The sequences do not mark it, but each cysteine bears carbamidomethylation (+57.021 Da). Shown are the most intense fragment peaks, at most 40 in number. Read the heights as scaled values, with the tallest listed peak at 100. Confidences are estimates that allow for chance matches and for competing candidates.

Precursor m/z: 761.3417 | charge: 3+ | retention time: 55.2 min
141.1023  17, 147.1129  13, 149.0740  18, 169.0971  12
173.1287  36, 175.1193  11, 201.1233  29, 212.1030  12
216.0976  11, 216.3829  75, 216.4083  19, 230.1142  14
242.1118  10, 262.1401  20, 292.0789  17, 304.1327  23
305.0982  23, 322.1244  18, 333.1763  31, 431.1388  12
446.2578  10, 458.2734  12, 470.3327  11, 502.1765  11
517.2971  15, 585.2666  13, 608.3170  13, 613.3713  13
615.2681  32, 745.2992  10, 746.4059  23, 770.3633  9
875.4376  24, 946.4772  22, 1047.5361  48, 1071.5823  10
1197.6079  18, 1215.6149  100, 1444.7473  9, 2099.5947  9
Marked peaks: {"147.1129": "y1 +K", "262.1401": "y2 +D", "333.1763": "y3 +A", "446.2578": "y4 +I", "517.2971": "y5 +A", "746.4059": "y7 +TQ", "875.4376": "y8 +E", "946.4772": "y9 +A", "1047.5361": "y10 +T", "1215.6149": "y12 +PA", "608.3170": "y12++", "1444.7473": "y14 +TQ", "305.0982": "b2 +[Acetyl]-MM", "1197.6079": "y12-H2O", "141.1023": "internal PA-CO", "169.0971": "internal PA", "212.1030": "internal TQ-H2O", "216.0976": "internal GGT", "230.1142": "internal TQ", "292.0789": "internal MC"}
Best candidate: [Acetyl]-MMCGGTSATQPATAETQAIADK
Confidence in the match: 99%
Lower-ranked matches: none in contention
Backbone bonds with an ion: 12 of 21

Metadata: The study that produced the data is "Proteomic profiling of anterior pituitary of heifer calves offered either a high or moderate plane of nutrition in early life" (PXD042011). The analysed material came from Bos taurus. Experimental condition: material: anterior pituitary; time: 21 weeks of age. Digestion of the proteins employed trypsin. Instrument: Q Exactive HF (fragmentation by HCD).